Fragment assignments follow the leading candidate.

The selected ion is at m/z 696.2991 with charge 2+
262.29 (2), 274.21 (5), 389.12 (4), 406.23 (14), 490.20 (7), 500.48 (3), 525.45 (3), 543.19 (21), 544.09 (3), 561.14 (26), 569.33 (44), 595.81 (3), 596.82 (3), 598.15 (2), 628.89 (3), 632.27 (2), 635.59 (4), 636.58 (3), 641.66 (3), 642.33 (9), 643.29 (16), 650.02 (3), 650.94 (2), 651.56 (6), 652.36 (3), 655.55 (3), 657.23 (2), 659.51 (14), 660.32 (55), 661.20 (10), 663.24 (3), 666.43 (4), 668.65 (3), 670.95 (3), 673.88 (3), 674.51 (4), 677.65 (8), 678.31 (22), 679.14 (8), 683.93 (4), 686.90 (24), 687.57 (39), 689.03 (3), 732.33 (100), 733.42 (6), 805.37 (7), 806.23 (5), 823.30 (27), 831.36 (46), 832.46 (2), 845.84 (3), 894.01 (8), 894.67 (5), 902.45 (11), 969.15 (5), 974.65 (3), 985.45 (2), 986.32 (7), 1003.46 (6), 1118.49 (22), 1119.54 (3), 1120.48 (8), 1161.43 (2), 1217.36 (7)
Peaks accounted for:
  406.23 y3
  569.33 y4
  732.33 y5
  831.36 y6
  902.45 y7
  1003.46 y8
  1118.49 y9
  274.21 b2
  490.20 b4
  561.14 b5
  660.32 b6
  823.30 b7
  986.32 b8
  1217.36 b10
  985.45 y8-H2O
  543.19 b5-H2O
  642.33 b6-H2O
  643.29 b6-NH3
  805.37 b7-H2O
  632.27 a6
  687.57 parent-H2O(2+)
  544.09 b5-H2O isotope
  661.20 b6 isotope
  733.42 y5 isotope
  832.46 y6 isotope
  1119.54 y9 isotope
Putative IDs:
- [+57.0215]-SEDTAVYYC[+57.0215]AR	favoured, 70%
- SE[+57.0215]DTAVYYC[+57.0215]AR	outside chance, 5%
Measured neutral mass: 1390.584 Da

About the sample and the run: Species of origin: Mus musculus. The study maps proteins that bind the cardiac ryanodine receptor RyR2 in mouse ventricles and asks how phosphorylation at serine 2814 changes these interactions. Wild-type ventricular lysates were pulled down with anti-RyR2 antibody, IgG isotype control or beads only. Parallel anti-RyR2 pull-downs were done from wild-type, S2814A (non-phosphorylatable) and S2814D (phosphomimetic) knock-in mice. Ventricular lysates immunoprecipitated (anti-RyR2, IgG or beads only) on Protein G agarose, SDS-PAGE, lanes cut into 10 slices, in-gel digestion; nanoLC-MS/MS on LTQ Orbitrap Discovery; MaxQuant LFQ and Proteome Discoverer PSM counts. Conditions of this sample: material: heart ventricle lysate; treatment: no antibody (beads only). Enzyme used for proteolysis: trypsin. The instrument in this experiment was LTQ Orbitrap Discovery; ions were fragmented by CID. Fragment tolerance: 0.5 m/z.